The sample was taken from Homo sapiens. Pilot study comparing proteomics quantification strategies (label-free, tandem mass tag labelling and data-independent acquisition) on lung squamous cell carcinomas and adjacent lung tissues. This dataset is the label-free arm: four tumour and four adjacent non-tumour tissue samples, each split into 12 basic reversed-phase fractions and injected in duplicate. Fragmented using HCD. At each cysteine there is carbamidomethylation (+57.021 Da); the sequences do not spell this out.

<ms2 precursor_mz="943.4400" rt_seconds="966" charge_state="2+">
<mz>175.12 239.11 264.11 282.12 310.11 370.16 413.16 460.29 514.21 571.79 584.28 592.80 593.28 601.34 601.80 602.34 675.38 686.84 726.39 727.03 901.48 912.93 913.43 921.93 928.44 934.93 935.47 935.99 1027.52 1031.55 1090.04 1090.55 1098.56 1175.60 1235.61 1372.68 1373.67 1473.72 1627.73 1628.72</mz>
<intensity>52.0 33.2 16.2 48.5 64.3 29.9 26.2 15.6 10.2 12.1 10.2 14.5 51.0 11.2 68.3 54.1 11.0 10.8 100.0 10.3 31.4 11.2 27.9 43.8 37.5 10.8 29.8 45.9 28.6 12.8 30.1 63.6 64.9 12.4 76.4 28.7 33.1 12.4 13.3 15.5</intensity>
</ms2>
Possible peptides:
- (carb)-THMTHHAVSDHEATLR	high, 99%
PTMs: carbamylation on the N-terminus; Precursor error: +0.3 ppm; Matched intensity: 47%; Observed mass: 1884.865 Da
Annotated peaks: y1 (175.12); int TH (239.11); b2-H2O (264.11); b2 (282.12); int HMT (370.16); b3 (413.16); y4 (460.29); b4 (514.21); y12++ (686.84); y6 (726.39); y8 (928.44); precursor-NH3++ (934.93); y9 (1027.52); y10 (1098.56); y11 (1235.61); y12 (1372.68); y13 (1473.72)